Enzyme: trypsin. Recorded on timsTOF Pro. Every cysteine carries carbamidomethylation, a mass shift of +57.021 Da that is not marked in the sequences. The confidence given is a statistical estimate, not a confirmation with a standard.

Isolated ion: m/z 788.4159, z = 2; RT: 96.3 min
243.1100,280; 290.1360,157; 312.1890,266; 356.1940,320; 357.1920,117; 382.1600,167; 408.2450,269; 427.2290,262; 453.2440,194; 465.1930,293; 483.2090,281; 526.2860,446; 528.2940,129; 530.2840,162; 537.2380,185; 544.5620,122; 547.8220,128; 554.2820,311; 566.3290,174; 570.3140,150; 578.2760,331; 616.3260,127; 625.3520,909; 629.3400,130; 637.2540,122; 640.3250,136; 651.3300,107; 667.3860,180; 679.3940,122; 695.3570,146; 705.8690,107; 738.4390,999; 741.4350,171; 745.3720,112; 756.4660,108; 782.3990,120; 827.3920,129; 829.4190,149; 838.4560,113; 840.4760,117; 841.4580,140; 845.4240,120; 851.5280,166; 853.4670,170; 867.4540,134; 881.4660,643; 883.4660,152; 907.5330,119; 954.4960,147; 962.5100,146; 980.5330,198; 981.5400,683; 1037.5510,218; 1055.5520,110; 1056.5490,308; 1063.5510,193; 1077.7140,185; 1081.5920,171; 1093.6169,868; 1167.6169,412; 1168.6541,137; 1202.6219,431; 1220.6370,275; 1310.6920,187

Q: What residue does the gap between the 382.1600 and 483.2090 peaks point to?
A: The residue mass of threonine (T) is 101.0477, which matches the gap of 101.0490.

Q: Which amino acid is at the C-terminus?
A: F, that is, phenylalanine.

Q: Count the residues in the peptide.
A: Residues: 15.

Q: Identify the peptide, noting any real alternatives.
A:
1. GGQLPLTDVVITDTF - confident

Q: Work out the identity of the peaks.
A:
PLTDVV internal	625.3520
b11	1093.6169
b9	881.4660
PLTDV internal	526.2860
y11-H2O	1202.6219
y5-H2O	578.2760
b4	356.1940
y4-H2O	465.1930
y4	483.2090
b3	243.1100
y11	1220.6370
PLT internal	312.1890
b10	980.5330
b5	453.2440
b7	667.3860
b6	566.3290
y3	382.1600
y6	695.3570
b8	782.3990

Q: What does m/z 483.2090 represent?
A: m/z 483.2090, ion y4, the last 4 residues (TDTF), charge 1+.

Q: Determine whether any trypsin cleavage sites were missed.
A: Count: 0.